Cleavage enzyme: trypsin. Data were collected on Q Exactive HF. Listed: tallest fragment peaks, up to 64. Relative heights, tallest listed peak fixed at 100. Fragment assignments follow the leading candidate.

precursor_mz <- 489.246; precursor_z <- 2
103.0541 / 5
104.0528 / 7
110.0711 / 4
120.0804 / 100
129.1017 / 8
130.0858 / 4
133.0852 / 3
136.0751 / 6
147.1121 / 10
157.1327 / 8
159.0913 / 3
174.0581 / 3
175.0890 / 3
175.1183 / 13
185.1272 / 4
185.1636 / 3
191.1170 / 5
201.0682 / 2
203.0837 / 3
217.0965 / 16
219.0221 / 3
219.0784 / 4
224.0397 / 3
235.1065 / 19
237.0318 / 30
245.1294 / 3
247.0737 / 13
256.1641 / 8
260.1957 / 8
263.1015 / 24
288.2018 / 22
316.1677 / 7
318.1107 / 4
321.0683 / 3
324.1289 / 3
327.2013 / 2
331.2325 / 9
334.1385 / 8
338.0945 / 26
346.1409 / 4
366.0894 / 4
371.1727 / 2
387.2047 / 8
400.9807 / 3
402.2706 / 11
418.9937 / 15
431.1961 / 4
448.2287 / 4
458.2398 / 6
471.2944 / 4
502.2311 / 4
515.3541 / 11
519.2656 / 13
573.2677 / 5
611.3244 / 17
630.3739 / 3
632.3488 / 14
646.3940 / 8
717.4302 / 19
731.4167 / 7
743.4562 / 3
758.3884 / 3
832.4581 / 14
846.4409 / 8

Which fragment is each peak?
104.0528 immonium M, 159.0913 immonium W, 175.1183 y1, 219.0784 a2, 247.0737 b2, 346.1409 b3, 448.2287 y3, 519.2656 y4, 632.3488 y5, 731.4167 y6, 846.4409 y7

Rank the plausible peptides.
MDVLAWSR (confidence 99%)

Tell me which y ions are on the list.
y1, y3, y4, y5, y6 and y7.